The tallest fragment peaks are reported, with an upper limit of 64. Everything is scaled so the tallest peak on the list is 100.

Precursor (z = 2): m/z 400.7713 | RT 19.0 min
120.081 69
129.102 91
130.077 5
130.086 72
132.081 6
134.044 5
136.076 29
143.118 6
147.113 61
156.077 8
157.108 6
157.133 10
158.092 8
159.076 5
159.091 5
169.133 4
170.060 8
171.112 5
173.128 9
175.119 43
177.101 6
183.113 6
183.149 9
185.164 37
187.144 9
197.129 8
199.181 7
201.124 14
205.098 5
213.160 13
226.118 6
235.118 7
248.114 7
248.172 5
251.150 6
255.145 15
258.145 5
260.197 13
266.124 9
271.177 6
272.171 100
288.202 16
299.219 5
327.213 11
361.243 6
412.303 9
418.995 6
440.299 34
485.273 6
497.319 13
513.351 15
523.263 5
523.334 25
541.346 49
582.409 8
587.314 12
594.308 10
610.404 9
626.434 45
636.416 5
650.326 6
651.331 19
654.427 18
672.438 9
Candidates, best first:
- RGILTLK (prob. 0.60)
Peak labels: 129.102 is y(1)-H2O, 130.086 is y(1)-NH3, 147.113 is y(1), 260.197 is y(2), 271.177 is b(5)²⁺, 299.219 is a(3), 327.213 is b(3), 361.243 is y(3), 412.303 is a(4), 440.299 is b(4), 513.351 is a(5), 523.334 is b(5)-H2O, 541.346 is b(5), 626.434 is y(6)-H2O, 636.416 is b(6)-H2O, 654.427 is b(6)

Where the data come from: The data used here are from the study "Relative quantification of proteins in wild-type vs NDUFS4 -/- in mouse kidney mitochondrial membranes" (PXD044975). Sample species: Mus musculus. Sample details: material: kidney mitochondrial membranes; genotype: Ndufs4 knockout (-/-); health: Leigh syndrome model; time: age 4-5 weeks. The peptides result from digestion with trypsin. Mass spectrometer: Q Exactive HF. Fragmentation method: HCD.